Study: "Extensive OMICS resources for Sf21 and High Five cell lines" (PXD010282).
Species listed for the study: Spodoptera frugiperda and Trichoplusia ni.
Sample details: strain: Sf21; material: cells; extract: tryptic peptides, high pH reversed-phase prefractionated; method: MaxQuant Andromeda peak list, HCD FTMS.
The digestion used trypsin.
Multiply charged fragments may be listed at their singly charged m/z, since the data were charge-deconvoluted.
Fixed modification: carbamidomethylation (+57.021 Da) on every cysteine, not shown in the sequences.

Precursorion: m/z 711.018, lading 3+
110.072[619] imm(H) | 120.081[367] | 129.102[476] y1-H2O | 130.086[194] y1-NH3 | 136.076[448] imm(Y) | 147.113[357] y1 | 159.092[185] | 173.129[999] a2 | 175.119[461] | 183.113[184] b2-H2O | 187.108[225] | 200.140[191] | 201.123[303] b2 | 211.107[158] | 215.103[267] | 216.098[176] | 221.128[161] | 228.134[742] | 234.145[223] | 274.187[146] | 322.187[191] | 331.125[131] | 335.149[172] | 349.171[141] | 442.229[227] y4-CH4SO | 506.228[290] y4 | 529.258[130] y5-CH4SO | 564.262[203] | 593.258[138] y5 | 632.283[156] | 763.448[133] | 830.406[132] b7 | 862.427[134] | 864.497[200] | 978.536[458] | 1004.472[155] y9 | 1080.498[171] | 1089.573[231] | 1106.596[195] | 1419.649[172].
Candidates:
  TVYEVHTPSLPSNLSPM(+15.99)DK: 80%
  TVYEVHTPSLPSNLSP(+15.99)MDK: 10%
The fragments leave the site open.
Neutral mass: 2130.032 Da